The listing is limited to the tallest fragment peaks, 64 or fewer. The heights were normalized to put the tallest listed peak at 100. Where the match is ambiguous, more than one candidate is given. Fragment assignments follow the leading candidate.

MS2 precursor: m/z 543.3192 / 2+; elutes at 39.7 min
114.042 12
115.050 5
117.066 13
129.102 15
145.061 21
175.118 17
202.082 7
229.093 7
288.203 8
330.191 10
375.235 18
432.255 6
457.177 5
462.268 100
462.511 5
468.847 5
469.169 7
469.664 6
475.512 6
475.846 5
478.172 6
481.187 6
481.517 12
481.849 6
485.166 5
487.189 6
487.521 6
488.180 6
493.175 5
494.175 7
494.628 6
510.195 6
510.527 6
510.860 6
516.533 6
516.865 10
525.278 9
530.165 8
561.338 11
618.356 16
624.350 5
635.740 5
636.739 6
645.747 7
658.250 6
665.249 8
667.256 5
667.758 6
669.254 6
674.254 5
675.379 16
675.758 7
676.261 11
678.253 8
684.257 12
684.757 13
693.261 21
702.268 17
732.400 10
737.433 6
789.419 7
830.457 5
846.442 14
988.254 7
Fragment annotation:
830.457 y8
525.278 b5
624.350 b6
737.433 b7
129.102 y1-18
Best candidate: VRPGDVITTK (fairly confident, 90%)
Molecular formula: C47H84N14O15; Intensity explained: 6%; Backbone bonds with an ion: 4 of 9; Source protein: tRNA-2-methylthio-N(6)-dimethylallyladenosine synthase (miaB, P9WK05); Residues: 480-489; Order not fixed by the main ion series: V1-R2, P3-D5, T8-K10

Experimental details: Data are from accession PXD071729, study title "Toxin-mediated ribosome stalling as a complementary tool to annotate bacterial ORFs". Taxonomy: Mycobacterium tuberculosis H37Rv. Proteins were proteolysed with trypsin. The measurements were made on Orbitrap Eclipse.